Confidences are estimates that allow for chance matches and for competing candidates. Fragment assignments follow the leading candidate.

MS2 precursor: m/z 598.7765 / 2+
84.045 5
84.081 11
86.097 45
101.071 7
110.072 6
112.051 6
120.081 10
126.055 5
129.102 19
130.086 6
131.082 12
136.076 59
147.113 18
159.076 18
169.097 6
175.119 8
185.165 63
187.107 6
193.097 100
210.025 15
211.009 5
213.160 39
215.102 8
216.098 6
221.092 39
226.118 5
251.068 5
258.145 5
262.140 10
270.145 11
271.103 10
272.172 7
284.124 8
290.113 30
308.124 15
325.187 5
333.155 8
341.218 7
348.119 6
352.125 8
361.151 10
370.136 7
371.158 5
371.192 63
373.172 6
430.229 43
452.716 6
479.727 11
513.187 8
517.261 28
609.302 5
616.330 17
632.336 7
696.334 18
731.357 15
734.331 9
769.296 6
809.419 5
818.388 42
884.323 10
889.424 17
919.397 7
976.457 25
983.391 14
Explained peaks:
| m/z | ion |
|---|---|
| 147.113 | y1 |
| 262.140 | y2 |
| 430.229 | y4 |
| 517.261 | y5 |
| 616.330 | y6 |
| 731.357 | y7 |
| 818.388 | y8 |
| 889.424 | y9 |
| 976.457 | y10 |
| 221.092 | b2 |
| 308.124 | b3 |
| 129.102 | y1-H2O |
| 130.086 | y1-NH3 |
| 479.727 | y10-H2O++ |
| 290.113 | b3-H2O |
| 361.151 | b4-H2O |
| 193.097 | a2 |
| 131.082 | internal SA-CO |
| 159.076 | internal SA |
| 169.097 | internal PA |
| 187.107 | internal VS |
| 215.102 | internal DV |
| 284.124 | internal PAD |
| 371.158 | internal SPAD |
| 373.172 | internal ASDV |
| 84.081 | K-NH3 immonium |
| 136.076 | Y immonium |
Best candidate: GYSASDVSPADK
P(correct): 99%
Could also be: none in contention
Modifications: none; Taxon: Porites lobata; Stretches of unproven order: G1-Y2, P9-A10

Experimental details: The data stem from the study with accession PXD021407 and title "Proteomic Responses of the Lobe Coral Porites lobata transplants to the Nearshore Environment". Sample from Porites lobata. Coral host S9 fraction in 6 M urea, centrifuged to remove zooxanthellae; reduced, alkylated, trypsin-digested; nanoLC C18 (5-35% acetonitrile, 90 min) on Q Exactive, top-20 DDA, triplicate injections, QC every 5th injection. Conditions of this sample: material: coral fragment; extract: host S9 post-mitochondrial protein fraction, tryptic digest. The protease here was trypsin. The instrument was Q Exactive, and the fragmentation method was HCD.